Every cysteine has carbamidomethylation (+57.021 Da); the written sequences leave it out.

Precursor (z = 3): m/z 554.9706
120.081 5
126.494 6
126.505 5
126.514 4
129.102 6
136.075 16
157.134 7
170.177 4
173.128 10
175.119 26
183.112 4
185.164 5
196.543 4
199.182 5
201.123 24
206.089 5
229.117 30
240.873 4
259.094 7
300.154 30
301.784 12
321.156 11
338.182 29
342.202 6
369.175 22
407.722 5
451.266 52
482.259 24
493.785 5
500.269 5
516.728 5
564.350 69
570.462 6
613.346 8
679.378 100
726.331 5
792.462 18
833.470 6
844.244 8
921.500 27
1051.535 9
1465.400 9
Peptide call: IDAISIEELDLLYR (prob. 0.99)
Calculated mass: 1661.8876 Da; Intensity explained: 74%; Bond coverage: 11 of 13; Protein: Ribosome-interacting GTPase 1 (SMACR_06440, A0A8S8ZH92); Location: 250-263; Species: Sordaria macrospora
Matched peaks: y1 (175.119); y2 (338.182); y3 (451.266); y4 (564.350); y5 (679.378); y6 (792.462); y7 (921.500); b2 (229.117); b3 (300.154); b5 (500.269); b6 (613.346); y2-NH3 (321.156); b5-H2O (482.259); a2 (201.123); EE internal (259.094); LDL internal (342.202); imm(Y) (136.075)

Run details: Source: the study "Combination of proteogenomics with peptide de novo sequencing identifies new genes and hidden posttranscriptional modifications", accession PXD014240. This one is from Sordaria macrospora. Peptides were generated by digestion with trypsin.